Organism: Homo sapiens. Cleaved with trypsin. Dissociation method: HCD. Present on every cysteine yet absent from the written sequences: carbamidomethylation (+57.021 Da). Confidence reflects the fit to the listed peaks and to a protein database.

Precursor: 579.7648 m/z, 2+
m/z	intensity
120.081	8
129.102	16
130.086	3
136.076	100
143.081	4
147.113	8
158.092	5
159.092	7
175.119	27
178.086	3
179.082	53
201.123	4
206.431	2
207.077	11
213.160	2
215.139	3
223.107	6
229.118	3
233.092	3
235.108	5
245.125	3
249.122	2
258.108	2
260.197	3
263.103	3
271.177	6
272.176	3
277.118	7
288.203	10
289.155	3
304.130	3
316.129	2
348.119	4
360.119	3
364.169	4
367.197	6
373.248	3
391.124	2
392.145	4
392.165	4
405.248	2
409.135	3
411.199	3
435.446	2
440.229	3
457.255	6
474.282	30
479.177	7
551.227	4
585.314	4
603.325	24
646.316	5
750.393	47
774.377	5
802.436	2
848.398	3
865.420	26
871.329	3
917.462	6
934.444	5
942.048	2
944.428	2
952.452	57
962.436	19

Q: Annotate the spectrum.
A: 175.119 = y1 +R | 288.203 = y2 +L | 474.282 = y3 +W | 603.325 = y4 +E | 750.393 = y5 +F | 865.420 = y6 +D | 952.452 = y7 +S | 207.077 = b1 +[Carbamyl]-Y | 409.135 = b3 +SD | 871.329 = b6 +FEW | 158.092 = y1-NH3 | 271.177 = y2-NH3 | 457.255 = y3-NH3 | 585.314 = y4-H2O | 848.398 = y6-NH3 | 934.444 = y7-H2O | 391.124 = b3-H2O | 179.082 = a1 | 235.108 = int DF-CO | 249.122 = int FE-CO | 263.103 = int DF | 277.118 = int FE | 316.129 = int EW | 392.145 = int DFE | 479.177 = int SDFE | 120.081 = imm F | 136.076 = imm Y | 159.092 = imm W

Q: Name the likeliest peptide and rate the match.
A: [Carbamyl]-YSDFEWLR
Est. probability: 99%